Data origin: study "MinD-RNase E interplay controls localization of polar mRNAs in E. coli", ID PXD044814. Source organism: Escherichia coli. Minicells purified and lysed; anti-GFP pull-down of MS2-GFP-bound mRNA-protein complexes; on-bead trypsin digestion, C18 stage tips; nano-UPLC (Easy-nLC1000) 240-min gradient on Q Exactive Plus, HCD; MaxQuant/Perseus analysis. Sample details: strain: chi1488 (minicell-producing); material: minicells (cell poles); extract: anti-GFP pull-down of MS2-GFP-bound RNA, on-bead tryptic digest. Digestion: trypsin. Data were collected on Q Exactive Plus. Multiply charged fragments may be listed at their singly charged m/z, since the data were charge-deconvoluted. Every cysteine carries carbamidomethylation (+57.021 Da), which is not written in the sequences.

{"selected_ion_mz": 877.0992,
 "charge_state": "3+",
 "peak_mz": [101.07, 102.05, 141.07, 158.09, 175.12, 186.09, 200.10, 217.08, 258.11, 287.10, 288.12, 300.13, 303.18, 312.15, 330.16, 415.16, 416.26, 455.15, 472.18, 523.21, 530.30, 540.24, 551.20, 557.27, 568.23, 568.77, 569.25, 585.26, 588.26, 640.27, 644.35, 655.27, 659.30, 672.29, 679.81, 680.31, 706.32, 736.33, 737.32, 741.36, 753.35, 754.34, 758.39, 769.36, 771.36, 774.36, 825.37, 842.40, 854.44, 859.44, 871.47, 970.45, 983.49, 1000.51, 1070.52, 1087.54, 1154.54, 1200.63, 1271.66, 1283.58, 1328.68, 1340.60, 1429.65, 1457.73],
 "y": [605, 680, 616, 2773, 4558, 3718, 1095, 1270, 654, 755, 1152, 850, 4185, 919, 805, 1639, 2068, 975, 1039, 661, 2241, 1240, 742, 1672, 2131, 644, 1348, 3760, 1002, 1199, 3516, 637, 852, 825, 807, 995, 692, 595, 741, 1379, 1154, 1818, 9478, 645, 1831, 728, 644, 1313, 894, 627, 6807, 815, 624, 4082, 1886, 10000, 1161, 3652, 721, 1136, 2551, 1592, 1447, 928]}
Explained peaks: 1087.54 (y9), 758.39 (y6), 871.47 (y7), 175.12 (y1), 303.18 (y2), 1000.51 (y8), 585.26 (b6), 186.09 (b2), 1200.63 (y10), 644.35 (y5), 158.09 (a2), 1328.68 (y12), 530.30 (y4), 568.23 (b6-NH3), 416.26 (y3), 1070.52 (y9-NH3), 771.36 (b8), 557.27 (a6), 415.16 (b4), 1340.60 (b14-H2O), 1429.65 (b15), 741.36 (y6-NH3), 842.40 (b9), 217.08 (internal SE), 1154.54 (b12-H2O), 753.35 (b8-H2O), 288.12 (internal TEG), 1283.58 (b13-H2O), 200.10 (internal AQ), 472.18 (b5), 455.15 (b5-NH3), 1457.73 (y13), 312.15 (internal LSE-H2O), 854.44 (y7-NH3), 300.13 (b3), 672.29 (b7), 970.45 (b10), 330.16 (internal LSE), 287.10 (internal NDG), 1271.66 (y11), 102.05 (Imm-E), 258.11 (internal EGA), 825.37 (b9-NH3), 655.27 (b7-NH3), 983.49 (y8-NH3), 101.07 (Imm-Q)
Possible peptides:
1. NANDGISVAQTTEGALSEINNNLQR (99%)
Calculated mass: 2628.2739 Da; Precursor error: +0.7 ppm; Explained intensity: 86%; Cleavages seen: 22 of 24; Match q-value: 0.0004; Organism: Escherichia coli; Order not fixed by the main ion series: N1-A2